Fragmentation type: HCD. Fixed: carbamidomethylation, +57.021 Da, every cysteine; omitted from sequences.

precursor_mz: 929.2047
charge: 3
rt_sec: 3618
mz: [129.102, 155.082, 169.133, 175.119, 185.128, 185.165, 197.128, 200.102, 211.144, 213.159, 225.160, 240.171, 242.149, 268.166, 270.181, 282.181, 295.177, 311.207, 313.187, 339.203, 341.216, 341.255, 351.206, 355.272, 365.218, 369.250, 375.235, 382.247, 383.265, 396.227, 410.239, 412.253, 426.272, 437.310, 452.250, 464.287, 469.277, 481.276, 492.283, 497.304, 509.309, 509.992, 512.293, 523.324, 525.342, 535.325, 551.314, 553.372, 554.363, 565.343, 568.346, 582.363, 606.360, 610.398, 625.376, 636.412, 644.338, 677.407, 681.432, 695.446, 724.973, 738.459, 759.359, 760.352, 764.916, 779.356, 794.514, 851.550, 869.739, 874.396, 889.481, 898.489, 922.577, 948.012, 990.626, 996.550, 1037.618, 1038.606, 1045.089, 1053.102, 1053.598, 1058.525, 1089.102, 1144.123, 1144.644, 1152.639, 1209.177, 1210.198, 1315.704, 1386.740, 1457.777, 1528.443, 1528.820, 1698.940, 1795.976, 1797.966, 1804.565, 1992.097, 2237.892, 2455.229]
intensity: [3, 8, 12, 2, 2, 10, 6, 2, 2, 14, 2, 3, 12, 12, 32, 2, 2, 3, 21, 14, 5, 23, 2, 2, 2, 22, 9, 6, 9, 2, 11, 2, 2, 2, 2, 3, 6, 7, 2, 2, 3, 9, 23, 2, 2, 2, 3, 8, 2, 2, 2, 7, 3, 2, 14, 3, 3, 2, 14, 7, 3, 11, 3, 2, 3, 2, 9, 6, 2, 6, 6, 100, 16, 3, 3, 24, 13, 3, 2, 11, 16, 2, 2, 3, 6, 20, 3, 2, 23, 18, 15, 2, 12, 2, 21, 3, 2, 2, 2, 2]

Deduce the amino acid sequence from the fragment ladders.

In neutral form, the 3+ precursor at m/z 929.2047 has a mass of 2784.592 Da.

Series: y; read from: C-terminus; start: water plus a proton (19.018):
y1 175.119: +156.101 = R
y3 375.235: +200.116 = a gap (could be L/I + S, or T + V, in either order)
y4 512.293: +137.058 = H
y5 625.376: +113.083 = L/I
y6 738.459: +113.083 = L/I
y7 851.550: +113.091 = L/I
y8 922.577: +71.027 = A
y9 1037.618: +115.041 = D
y10 1152.639: +115.021 = D
y11 1315.704: +163.065 = Y
y12 1386.740: +71.036 = A
y13 1457.777: +71.037 = A
y14 1528.820: +71.043 = A
y16 1698.940: +170.120 = a gap (could be A + V, or G + L/I, in either order)
y17 1795.976: +97.036 = P
y19 1992.097: +196.121 = a gap (could be P + V, in either order)
Whole peptide (MH+) minus the last y ion: 793.50 = a gap (residues unknown)

With a proton (1.007) as the starting point, the b ladder from the N-terminus reads:
b2 213.159: +212.152 = a gap (could be L/I + V, in either order)
b3 270.181: +57.022 = G
b4 369.250: +99.069 = V
b6 610.398: +241.148 = a gap (could be L/I + Q, in either order)
b7 681.432: +71.034 = A
b8 794.514: +113.082 = L/I
b10 990.626: +196.112 = a gap (could be P + V, in either order)

The steps fix [212.152 Da]GV[241.148 Da]AL[196.112 Da]P[170.120 Da]AAAYDDALLLH[200.116 Da]R, where a mass stands for residues that they leave open. L is written for L/I.

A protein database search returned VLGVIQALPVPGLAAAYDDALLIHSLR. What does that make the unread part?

VL accounts for the 212.152 gap (calc. 212.152).
IQ accounts for the 241.148 gap (calc. 241.143).
PV accounts for the 196.112 gap (calc. 196.121).
GL accounts for the 170.120 gap (calc. 170.106).
SL accounts for the 200.116 gap (calc. 200.116).
Peptide mass: 2784.590 Da (calculated).

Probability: 0.99
Fragment assignments:
y17^2+ 898.489
b3 270.181
y19^2+ 996.550
y4 512.293
a4 341.255
y11 1315.704
b4 369.250
y5^2+ 313.187
y17 1795.976
y10 1152.639
y12 1386.740
y8 922.577
y20^2+ isotope 1053.598
y13 1457.777
internal-PGLA 339.203
b7 681.432
b2 213.159
y5 625.376
y9 1037.618
internal-PGL 268.166
internal-IQ 242.149
internal-PV-CO 169.133
y14 1528.820
internal-QALP 410.239
y20^2+ 1053.102
y6 738.459
a2 185.165
b8 794.514
internal-LGVI 383.265
y3 375.235
internal-PG 155.082
internal-PGLAAA 481.276
y7 851.550
y17-H2O^2+ 889.481
internal-PV 197.128
internal-VIQ 341.216
internal-PVPGL 464.287
b10 990.626
y23^2+ 1209.177
y22-NH3^2+ 1144.123
y14^2+ 764.916
y18^2+ 948.012
internal-VIQA 412.253
y7^2+ 426.272
y1 175.119
internal-QA 200.102
internal-ALP 282.181
y19 1992.097
b6 610.398
internal-LP 211.144
y16 1698.940
internal-PVPGLA 535.325
internal-AL 185.128